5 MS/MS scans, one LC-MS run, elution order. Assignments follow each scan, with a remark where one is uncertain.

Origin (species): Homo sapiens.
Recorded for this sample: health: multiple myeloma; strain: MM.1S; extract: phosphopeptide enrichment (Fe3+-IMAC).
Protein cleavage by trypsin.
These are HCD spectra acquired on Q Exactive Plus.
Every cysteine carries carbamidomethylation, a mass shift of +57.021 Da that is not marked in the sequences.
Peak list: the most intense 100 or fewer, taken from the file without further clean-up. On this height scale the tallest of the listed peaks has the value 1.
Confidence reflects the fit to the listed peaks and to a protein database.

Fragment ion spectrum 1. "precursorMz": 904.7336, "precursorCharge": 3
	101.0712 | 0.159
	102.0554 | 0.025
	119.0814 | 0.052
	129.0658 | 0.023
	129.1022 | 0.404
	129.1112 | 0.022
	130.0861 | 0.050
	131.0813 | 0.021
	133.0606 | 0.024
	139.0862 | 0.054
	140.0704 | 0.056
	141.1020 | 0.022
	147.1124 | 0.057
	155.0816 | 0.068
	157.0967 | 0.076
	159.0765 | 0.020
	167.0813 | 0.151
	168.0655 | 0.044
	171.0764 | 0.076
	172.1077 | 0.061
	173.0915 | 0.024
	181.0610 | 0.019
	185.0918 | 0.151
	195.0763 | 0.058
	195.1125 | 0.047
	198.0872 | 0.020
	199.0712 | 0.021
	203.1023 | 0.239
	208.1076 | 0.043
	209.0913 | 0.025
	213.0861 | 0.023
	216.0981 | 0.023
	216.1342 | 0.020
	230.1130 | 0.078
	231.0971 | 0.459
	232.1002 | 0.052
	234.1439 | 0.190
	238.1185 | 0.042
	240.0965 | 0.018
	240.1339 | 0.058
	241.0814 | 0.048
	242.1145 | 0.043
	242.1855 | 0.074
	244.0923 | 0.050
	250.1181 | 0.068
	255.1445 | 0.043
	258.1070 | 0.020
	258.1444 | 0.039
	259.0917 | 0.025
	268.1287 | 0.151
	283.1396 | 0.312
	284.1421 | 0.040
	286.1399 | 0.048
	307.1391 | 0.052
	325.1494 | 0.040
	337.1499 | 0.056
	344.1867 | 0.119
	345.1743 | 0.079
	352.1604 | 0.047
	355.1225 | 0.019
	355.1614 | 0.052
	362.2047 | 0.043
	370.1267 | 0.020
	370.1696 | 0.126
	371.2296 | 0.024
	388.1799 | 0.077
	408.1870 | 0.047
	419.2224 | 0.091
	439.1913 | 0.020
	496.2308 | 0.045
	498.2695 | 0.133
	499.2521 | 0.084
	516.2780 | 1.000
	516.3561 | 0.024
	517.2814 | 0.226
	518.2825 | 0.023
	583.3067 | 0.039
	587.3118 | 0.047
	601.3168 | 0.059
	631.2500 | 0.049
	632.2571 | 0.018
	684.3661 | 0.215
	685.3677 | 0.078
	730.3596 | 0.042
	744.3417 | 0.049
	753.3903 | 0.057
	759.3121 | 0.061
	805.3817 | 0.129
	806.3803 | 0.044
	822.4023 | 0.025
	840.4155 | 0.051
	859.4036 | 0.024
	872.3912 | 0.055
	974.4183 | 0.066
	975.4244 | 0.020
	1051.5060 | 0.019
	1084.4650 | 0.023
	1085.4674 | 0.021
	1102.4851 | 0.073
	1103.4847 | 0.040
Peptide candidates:
- TEIKEEEDQPSTSATQSS(+79.97)PAPGQSK (85%)
- TEIKEEEDQPSTSATQS(+79.97)SPAPGQSK (10%)
Same sequence; the site is what is uncertain.
Precursor error: -0.8 ppm | Explained intensity: 76% | Order taken from the database: T1-E2, I3-E5, P10-S18
Labelled peaks under the best match:
| m/z | ion |
|---|---|
| 101.0712 | immonium Q |
| 102.0554 | immonium E |
| 129.1022 | y1-H2O |
| 130.0861 | y1-NH3 |
| 131.0813 | internal-SA-CO |
| 147.1124 | y1 |
| 155.0816 | internal-PG |
| 157.0967 | internal-PS-CO |
| 159.0765 | internal-SA |
| 167.0813 | internal-PS-H2O |
| 173.0915 | y3-NH3 2+ |
| 185.0918 | internal-PS |
| 198.0872 | internal-QS-H2O |
| 203.1023 | a2 |
| 213.0861 | b2-H2O |
| 216.0981 | internal-QS |
| 216.1342 | y2-H2O |
| 230.1130 | internal-TQ |
| 231.0971 | b2 |
| 232.1002 | b2 isotope |
| 234.1439 | y2 |
| 240.1339 | internal-KE-H2O |
| 241.0814 | internal-EE-H2O |
| 242.1855 | internal-IK |
| 244.0923 | internal-DQ |
| 258.1444 | internal-KE |
| 259.0917 | internal-EE |
| 268.1287 | internal-PST-H2O |
| 283.1396 | internal-PGQ |
| 284.1421 | internal-PGQ isotope |
| 286.1399 | internal-PST |
| 345.1743 | y3-NH3 |
| 362.2047 | y3 |
| 370.1696 | internal-PGQS |
| 371.2296 | internal-EIK |
| 388.1799 | internal-SATQ |
| 419.2224 | y4 |
| 498.2695 | y5-H2O |
| 499.2521 | y5-NH3 |
| 516.2780 | y5 |
| 517.2814 | y5 isotope |
| 518.2825 | y5 2nd isotope |
| 583.3067 | b5-H2O |
| 587.3118 | y6 |
| 601.3168 | b5 |
| 684.3661 | y7 |
| 685.3677 | y7 isotope |
| 730.3596 | b6 |
| 753.3903 | y8-H3PO4 |
| 840.4155 | y9-H3PO4 |
| 859.4036 | b7 |
| 974.4183 | b8 |
| 975.4244 | b8 isotope |
| 1084.4650 | b9-H2O |
| 1085.4674 | b9-H2O isotope |
| 1102.4851 | b9 |
| 1103.4847 | b9 isotope |

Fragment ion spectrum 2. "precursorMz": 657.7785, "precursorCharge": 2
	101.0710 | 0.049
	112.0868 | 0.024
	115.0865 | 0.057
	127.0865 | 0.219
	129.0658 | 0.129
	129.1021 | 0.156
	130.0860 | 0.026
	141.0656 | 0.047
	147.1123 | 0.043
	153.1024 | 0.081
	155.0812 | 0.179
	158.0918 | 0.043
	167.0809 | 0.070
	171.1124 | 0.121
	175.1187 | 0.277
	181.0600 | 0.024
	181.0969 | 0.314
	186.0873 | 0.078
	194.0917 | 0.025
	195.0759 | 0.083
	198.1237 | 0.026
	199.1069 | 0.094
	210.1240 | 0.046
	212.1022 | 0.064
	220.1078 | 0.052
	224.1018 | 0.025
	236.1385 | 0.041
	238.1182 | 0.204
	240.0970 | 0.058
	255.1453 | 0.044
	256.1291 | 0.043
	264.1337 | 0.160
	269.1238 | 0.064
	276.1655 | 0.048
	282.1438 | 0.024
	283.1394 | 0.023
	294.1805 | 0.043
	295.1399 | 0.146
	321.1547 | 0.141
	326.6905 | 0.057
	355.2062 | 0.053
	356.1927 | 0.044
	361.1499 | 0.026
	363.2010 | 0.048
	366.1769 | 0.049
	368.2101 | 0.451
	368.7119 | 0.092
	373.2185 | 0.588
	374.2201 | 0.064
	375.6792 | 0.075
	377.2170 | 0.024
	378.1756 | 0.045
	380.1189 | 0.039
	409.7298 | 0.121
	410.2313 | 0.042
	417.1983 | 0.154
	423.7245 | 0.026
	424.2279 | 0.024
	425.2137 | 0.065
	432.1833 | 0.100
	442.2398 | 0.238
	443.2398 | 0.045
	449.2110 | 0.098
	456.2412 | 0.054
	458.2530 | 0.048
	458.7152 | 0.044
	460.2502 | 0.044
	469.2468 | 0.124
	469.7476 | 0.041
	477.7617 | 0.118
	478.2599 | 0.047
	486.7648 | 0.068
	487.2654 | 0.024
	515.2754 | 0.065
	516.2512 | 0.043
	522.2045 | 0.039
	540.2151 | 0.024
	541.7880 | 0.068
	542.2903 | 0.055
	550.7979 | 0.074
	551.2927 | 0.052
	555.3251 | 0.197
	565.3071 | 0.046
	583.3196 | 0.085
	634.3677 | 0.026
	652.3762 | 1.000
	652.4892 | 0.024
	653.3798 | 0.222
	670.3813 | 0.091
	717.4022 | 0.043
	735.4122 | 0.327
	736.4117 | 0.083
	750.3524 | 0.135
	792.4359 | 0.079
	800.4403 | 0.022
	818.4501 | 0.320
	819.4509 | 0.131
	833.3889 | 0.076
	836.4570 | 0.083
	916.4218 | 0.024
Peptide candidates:
- AGGPTT(+79.97)PLS(+79.97)PTR (85%)
- AGGPT(+79.97)TPLS(+79.97)PTR (10%)
Same sequence; the site is what is uncertain.
Precursor error: +0.5 ppm | Explained intensity: 42% | Order taken from the database: A1-G2, T5-T6, P7-L8
Labelled peaks under the best match:
| m/z | ion |
|---|---|
| 101.0710 | a2 |
| 112.0868 | immonium R-NH3 |
| 129.0658 | b2 |
| 158.0918 | a3 |
| 175.1187 | y1 |
| 186.0873 | b3 |
| 212.1022 | internal-GGP |
| 238.1182 | internal-GPT-H2O |
| 255.1453 | a4 |
| 256.1291 | internal-GPT |
| 276.1655 | y2 |
| 283.1394 | b4 |
| 326.6905 | y6-H3PO4 2+ |
| 355.2062 | y3-H2O |
| 356.1927 | y3-NH3 |
| 366.1769 | b5-H2O |
| 373.2185 | y3 |
| 374.2201 | y3 isotope |
| 375.6792 | y6 2+ |
| 380.1189 | internal-PTT(+79.97) |
| 417.1983 | y7-H3PO4 2+ |
| 442.2398 | y4-H3PO4 |
| 443.2398 | y4-H3PO4 isotope |
| 516.2512 | y9-H3PO4 2+ |
| 522.2045 | y4-H2O |
| 540.2151 | y4 |
| 555.3251 | y5-H3PO4 |
| 652.3762 | y6-H3PO4 |
| 653.3798 | y6-H3PO4 isotope |
| 750.3524 | y6 |
| 833.3889 | y7-H3PO4 |

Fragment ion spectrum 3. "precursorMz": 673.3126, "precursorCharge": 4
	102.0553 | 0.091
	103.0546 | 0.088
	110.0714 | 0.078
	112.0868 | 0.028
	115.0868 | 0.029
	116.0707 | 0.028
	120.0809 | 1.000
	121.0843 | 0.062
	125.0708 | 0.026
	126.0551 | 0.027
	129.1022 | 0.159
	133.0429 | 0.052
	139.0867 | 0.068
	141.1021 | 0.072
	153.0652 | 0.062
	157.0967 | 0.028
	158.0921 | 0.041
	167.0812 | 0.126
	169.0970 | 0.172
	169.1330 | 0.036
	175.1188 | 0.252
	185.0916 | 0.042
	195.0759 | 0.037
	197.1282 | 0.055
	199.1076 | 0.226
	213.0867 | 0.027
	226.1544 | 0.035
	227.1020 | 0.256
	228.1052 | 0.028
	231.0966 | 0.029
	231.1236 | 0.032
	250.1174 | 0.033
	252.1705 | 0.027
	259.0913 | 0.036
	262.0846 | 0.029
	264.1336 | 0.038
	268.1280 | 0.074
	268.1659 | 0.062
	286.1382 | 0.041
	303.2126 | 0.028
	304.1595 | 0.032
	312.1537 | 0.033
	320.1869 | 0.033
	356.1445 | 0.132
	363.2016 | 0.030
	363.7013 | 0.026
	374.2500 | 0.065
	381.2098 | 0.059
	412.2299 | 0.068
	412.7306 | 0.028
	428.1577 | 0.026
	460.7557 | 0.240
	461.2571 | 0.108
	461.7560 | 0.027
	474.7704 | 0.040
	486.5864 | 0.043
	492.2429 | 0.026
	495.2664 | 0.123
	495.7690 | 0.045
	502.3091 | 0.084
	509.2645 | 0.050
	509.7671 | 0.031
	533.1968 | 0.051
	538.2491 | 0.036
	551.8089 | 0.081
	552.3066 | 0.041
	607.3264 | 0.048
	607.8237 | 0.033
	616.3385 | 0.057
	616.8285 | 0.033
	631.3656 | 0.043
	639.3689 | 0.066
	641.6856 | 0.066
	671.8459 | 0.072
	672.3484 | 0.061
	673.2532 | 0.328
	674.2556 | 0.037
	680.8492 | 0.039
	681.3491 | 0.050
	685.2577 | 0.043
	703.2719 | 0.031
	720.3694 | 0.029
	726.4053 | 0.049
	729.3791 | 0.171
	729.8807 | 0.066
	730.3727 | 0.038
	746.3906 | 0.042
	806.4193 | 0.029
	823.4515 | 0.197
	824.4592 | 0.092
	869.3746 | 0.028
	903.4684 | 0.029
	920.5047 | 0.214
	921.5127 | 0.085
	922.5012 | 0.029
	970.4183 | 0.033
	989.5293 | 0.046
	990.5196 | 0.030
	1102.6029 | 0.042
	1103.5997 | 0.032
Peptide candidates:
- APVPSTCSSTFPEELS(+79.97)PPSHQAKR (99%)
Precursor error: +0.2 ppm | Explained intensity: 70% | Order taken from the database: A1-P2, P4-S16
Labelled peaks:
| m/z | ion |
|---|---|
| 102.0553 | immonium E |
| 110.0714 | immonium H |
| 112.0868 | immonium R-NH3 |
| 120.0809 | immonium F |
| 121.0843 | immonium F isotope |
| 133.0429 | immonium C(cam) |
| 141.1021 | a2 |
| 157.0967 | internal-PS-CO |
| 158.0921 | y1-NH3 |
| 167.0812 | internal-PS-H2O |
| 169.0970 | b2 |
| 169.1330 | internal-PV-CO |
| 175.1188 | y1 |
| 185.0916 | internal-PS |
| 197.1282 | internal-PV |
| 199.1076 | internal-PE-CO |
| 227.1020 | internal-PE |
| 228.1052 | internal-PE isotope |
| 231.0966 | internal-EE-CO |
| 259.0913 | internal-EE |
| 262.0846 | internal-TC |
| 268.1280 | internal-PST-H2O |
| 268.1659 | b3 |
| 286.1382 | internal-PST |
| 303.2126 | y2 |
| 320.1869 | y5 2+ |
| 356.1445 | internal-PEE |
| 374.2500 | y3 |
| 381.2098 | internal-PVPS |
| 412.2299 | y7 2+ |
| 412.7306 | y7 2+ isotope |
| 460.7557 | y8 2+ |
| 461.2571 | y8 2+ isotope |
| 461.7560 | y8 2+ 2nd isotope |
| 495.2664 | y9-H3PO4 2+ |
| 495.7690 | y9-H3PO4 2+ isotope |
| 502.3091 | y4 |
| 551.8089 | y10-H3PO4 2+ |
| 552.3066 | y10-H3PO4 2+ isotope |
| 639.3689 | y5 |
| 680.8492 | y12-H3PO4 2+ |
| 681.3491 | y12-H3PO4 2+ isotope |
| 726.4053 | y6 |
| 729.3791 | y13-H3PO4 2+ |
| 729.8807 | y13-H3PO4 2+ isotope |
| 806.4193 | y7-NH3 |
| 823.4515 | y7 |
| 824.4592 | y7 isotope |
| 869.3746 | b9-H2O |
| 920.5047 | y8 |
| 921.5127 | y8 isotope |
| 989.5293 | y9-H3PO4 |
| 1102.6029 | y10-H3PO4 |
| 1103.5997 | y10-H3PO4 isotope |

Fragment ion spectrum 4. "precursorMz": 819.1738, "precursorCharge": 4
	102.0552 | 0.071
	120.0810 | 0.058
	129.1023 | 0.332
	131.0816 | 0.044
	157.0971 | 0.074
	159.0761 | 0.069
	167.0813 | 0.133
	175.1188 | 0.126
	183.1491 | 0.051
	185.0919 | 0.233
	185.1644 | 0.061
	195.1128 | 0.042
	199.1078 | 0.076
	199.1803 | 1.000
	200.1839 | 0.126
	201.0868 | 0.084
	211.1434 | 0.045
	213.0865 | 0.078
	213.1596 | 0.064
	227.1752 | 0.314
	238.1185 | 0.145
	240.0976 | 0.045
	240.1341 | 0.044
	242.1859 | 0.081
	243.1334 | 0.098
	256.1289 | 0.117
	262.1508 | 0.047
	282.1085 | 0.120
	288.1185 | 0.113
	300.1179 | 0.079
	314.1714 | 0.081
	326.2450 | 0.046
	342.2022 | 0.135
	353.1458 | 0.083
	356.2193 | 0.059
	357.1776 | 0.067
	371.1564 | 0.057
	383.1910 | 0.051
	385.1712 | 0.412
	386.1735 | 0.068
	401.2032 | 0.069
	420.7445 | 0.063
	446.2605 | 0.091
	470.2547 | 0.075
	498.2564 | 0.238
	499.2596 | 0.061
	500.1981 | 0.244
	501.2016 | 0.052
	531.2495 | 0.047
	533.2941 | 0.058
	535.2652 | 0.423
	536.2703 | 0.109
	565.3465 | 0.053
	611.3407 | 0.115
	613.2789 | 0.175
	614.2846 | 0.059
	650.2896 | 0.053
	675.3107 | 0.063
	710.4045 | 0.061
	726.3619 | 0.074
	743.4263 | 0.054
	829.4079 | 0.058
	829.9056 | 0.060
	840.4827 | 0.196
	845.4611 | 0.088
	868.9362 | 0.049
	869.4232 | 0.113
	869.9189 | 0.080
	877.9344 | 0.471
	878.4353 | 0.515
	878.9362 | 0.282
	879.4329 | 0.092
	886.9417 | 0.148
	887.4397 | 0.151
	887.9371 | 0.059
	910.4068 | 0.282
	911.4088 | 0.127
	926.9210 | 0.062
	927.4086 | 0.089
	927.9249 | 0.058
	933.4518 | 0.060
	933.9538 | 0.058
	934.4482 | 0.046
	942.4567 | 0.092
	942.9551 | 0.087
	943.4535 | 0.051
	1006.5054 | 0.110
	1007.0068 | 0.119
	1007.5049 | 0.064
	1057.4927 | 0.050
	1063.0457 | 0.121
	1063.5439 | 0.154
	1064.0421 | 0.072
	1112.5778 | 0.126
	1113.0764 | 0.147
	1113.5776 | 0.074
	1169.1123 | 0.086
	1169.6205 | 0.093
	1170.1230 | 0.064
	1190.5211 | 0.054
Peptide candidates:
- LLDPSAEIIVLKEPPTIRPNS(+79.97)PYDLCSR (98%)
Precursor error: +4.4 ppm | Explained intensity: 65% | Order taken from the database: P4-E7, I8-E13, P14-S21, P22-Y23, L25-C26
Labelled peaks:
| m/z | ion |
|---|---|
| 102.0552 | immonium E |
| 175.1188 | y1 |
| 199.1803 | a2 |
| 200.1839 | a2 isotope |
| 227.1752 | b2 |
| 238.1185 | internal-PSA-H2O |
| 256.1289 | internal-PSA |
| 262.1508 | y2 |
| 282.1085 | internal-DPS-H2O |
| 288.1185 | internal-SAE |
| 300.1179 | internal-DPS |
| 314.1714 | internal-AEI |
| 326.2450 | internal-IIV |
| 342.2022 | b3 |
| 356.2193 | internal-EII |
| 371.1564 | internal-DPSA |
| 385.1712 | internal-PSAE |
| 386.1735 | internal-PSAE isotope |
| 401.2032 | internal-SAEI |
| 498.2564 | internal-PSAEI |
| 499.2596 | internal-PSAEI isotope |
| 535.2652 | y4 |
| 536.2703 | y4 isotope |
| 565.3465 | internal-PPTIR |
| 611.3407 | internal-PSAEII |
| 650.2896 | y5 |
| 726.3619 | b7 |
| 829.4079 | y14-H3PO4 2+ |
| 829.9056 | y14-H3PO4 2+ isotope |
| 877.9344 | y15-H3PO4 2+ |
| 878.4353 | y15-H3PO4 2+ isotope |
| 878.9362 | y15-H3PO4 2+ 2nd isotope |
| 879.4329 | y15-H3PO4 2+ 3rd isotope |
| 910.4068 | y7 |
| 911.4088 | y7 isotope |
| 926.9210 | y15 2+ |
| 942.4567 | y16-H3PO4 2+ |
| 942.9551 | y16-H3PO4 2+ isotope |
| 943.4535 | y16-H3PO4 2+ 2nd isotope |
| 1006.5054 | y17-H3PO4 2+ |
| 1007.0068 | y17-H3PO4 2+ isotope |
| 1007.5049 | y17-H3PO4 2+ 2nd isotope |
| 1063.0457 | y18-H3PO4 2+ |
| 1063.5439 | y18-H3PO4 2+ isotope |
| 1064.0421 | y18-H3PO4 2+ 2nd isotope |
| 1112.5778 | y19-H3PO4 2+ |
| 1113.0764 | y19-H3PO4 2+ isotope |
| 1113.5776 | y19-H3PO4 2+ 2nd isotope |
| 1169.1123 | y20-H3PO4 2+ |
| 1169.6205 | y20-H3PO4 2+ isotope |
| 1170.1230 | y20-H3PO4 2+ 2nd isotope |
| 1190.5211 | y10-H3PO4 |

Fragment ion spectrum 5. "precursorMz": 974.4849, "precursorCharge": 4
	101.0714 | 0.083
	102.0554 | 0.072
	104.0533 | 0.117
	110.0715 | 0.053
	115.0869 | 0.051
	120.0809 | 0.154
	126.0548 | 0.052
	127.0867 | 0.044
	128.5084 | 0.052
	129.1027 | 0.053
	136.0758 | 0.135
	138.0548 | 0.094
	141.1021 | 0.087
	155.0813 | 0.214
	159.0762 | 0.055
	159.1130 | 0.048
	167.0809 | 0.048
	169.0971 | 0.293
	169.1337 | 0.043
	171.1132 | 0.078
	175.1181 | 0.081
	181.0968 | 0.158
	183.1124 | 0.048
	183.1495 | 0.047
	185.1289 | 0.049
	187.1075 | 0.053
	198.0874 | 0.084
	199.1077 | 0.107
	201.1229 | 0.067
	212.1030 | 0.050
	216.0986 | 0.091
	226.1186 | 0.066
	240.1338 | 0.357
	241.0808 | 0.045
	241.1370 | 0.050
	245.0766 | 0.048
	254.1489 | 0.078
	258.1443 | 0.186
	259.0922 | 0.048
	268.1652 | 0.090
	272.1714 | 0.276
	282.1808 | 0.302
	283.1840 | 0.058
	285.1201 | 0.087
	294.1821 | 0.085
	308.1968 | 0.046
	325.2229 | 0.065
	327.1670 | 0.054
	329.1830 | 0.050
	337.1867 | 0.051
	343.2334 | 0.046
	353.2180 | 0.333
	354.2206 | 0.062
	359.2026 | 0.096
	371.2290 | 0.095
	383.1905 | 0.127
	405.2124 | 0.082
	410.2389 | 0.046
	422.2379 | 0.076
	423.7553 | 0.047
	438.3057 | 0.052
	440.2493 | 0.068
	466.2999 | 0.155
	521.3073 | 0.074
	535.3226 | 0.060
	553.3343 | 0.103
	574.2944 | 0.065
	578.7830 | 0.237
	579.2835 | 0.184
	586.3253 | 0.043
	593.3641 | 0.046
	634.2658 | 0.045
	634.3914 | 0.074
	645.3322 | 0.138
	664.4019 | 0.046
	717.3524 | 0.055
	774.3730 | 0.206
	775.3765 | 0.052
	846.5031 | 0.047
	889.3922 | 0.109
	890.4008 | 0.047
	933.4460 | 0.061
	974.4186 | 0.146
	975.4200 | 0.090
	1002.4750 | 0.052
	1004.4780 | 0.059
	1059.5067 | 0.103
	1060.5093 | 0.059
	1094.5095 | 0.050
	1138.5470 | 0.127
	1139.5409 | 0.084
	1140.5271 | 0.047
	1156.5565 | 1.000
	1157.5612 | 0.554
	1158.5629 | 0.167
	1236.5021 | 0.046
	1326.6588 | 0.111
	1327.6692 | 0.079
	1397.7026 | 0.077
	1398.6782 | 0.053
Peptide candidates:
- ASVLSQMS(+79.97)FASQSMPTIPALALSVAGIPGLDEANTSPR (45%)
- ASVLSQMSFASQS(+79.97)MPTIPALALSVAGIPGLDEANTSPR (30%)
- ASVLSQMSFAS(+79.97)QSMPTIPALALSVAGIPGLDEANTSPR (15%)
Same sequence; the site is what is uncertain.
Labelled peaks under the best match:
| m/z | ion |
|---|---|
| 101.0714 | immonium Q |
| 102.0554 | immonium E |
| 104.0533 | immonium M |
| 120.0809 | immonium F |
| 127.0867 | internal-PG-CO |
| 141.1021 | internal-PA-CO |
| 155.0813 | internal-PG |
| 159.0762 | b2 |
| 159.1130 | internal-SV-CO |
| 169.0971 | internal-PA |
| 171.1132 | internal-VA |
| 175.1181 | y1 |
| 181.0968 | internal-PT-H2O |
| 183.1124 | internal-LS-H2O |
| 185.1289 | internal-AL |
| 187.1075 | internal-SV |
| 198.0874 | internal-SQ-H2O |
| 199.1077 | internal-PT |
| 201.1229 | internal-LS |
| 216.0986 | internal-SQ |
| 240.1338 | b3-H2O |
| 241.1370 | b3-H2O isotope |
| 245.0766 | internal-DE |
| 258.1443 | b3 |
| 268.1652 | internal-GIP |
| 272.1714 | y2 |
| 282.1808 | internal-IPA |
| 283.1840 | internal-IPA isotope |
| 329.1830 | internal-LSQ |
| 343.2334 | a4 |
| 353.2180 | b4-H2O |
| 354.2206 | b4-H2O isotope |
| 359.2026 | y3 |
| 371.2290 | b4 |
| 383.1905 | internal-PGLD |
| 440.2493 | b5-H2O |
| 466.2999 | internal-PALAL |
| 553.3343 | internal-PALALS |
| 574.2944 | y5 |
| 578.7830 | y11 2+ |
| 579.2835 | y11 2+ isotope |
| 593.3641 | internal-PTIPAL |
| 645.3322 | y6 |
| 717.3524 | b7 |
| 774.3730 | y7 |
| 775.3765 | y7 isotope |
| 889.3922 | y8 |
| 890.4008 | y8 isotope |
| 933.4460 | b9-H3PO4 |
| 1002.4750 | y9 |
| 1004.4780 | b10-H3PO4 |
| 1059.5067 | y10 |
| 1060.5093 | y10 isotope |
| 1138.5470 | y11-H2O |
| 1139.5409 | y11-H2O isotope |
| 1156.5565 | y11 |
| 1157.5612 | y11 isotope |
| 1158.5629 | y11 2nd isotope |
| 1326.6588 | y13 |
| 1327.6692 | y13 isotope |
| 1397.7026 | y14 |